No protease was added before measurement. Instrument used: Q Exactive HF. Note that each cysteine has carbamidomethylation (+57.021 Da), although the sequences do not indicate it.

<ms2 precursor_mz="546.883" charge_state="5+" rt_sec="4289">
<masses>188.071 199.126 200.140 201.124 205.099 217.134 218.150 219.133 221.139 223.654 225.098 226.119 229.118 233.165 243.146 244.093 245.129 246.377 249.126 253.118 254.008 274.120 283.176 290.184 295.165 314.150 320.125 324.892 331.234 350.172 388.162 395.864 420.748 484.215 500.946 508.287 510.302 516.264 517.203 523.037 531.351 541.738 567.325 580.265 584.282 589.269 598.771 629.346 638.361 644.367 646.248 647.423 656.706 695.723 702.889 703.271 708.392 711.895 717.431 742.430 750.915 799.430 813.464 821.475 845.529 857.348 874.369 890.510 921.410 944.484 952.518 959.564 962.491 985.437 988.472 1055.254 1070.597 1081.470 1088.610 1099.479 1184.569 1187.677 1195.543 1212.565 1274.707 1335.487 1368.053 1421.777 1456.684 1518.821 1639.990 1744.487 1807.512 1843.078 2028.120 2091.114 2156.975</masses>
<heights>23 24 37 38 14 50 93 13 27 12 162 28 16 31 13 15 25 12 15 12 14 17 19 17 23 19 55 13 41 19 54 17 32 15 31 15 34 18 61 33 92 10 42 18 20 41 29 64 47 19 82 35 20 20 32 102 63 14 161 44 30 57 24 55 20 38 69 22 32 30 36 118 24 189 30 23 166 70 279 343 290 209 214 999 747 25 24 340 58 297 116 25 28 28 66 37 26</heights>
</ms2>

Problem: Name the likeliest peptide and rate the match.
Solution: {"SHYEEGPGKNLPFSVENKWSLLAK": 0.99}

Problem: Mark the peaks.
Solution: y(2) at 218.150 | y(3) at 331.234 | y(5) at 531.351 | y(6) at 717.431 | y(7) at 845.529 | y(8) at 959.564 | y(9) at 1088.610 | y(10) at 1187.677 | y(11) at 1274.707 | y(12) at 1421.777 | y(13) at 1518.821 | y(17)+++ at 644.367 | y(18) at 2028.120 | y(19)+++ at 695.723 | b(2) at 225.098 | b(3) at 388.162 | b(4) at 517.203 | b(5) at 646.248 | b(6) at 703.271 | b(8) at 857.348 | b(9) at 985.437 | b(10) at 1099.479 | b(11) at 1212.565 | b(13) at 1456.684 | y(2)-H2O at 200.140 | y(2)-NH3 at 201.124 | y(9)-H2O at 1070.597 | y(11)-NH3++ at 629.346 | y(13)-H2O++ at 750.915 | b(9)-H2O++ at 484.215 | b(10)-H2O at 1081.470 | b(11)-NH3 at 1195.543 | a(11) at 1184.569 | internal PF-CO at 217.134 | internal VE at 229.118 | internal KN at 243.146 | internal EN at 244.093 | internal PF at 245.129 | internal WS at 274.120 | internal PGK at 283.176 | internal PGKNL at 510.302

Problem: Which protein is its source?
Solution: Cytochrome c oxidase subunit 7C, mitochondrial (COX7C, P15954), residues 17 to 40.

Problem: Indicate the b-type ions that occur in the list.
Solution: b2, b3, b4, b5, b6, b8, b9, b10, b11 and b13.

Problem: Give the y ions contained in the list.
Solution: y2, y3, y5, y6, y7, y8, y9, y10, y11, y12, y13, y17, y18 and y19.

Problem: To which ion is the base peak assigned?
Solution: The peak at m/z 1212.565 comes from b(11), that is, the first 11 residues (SHYEEGPGKNL), charge 1+.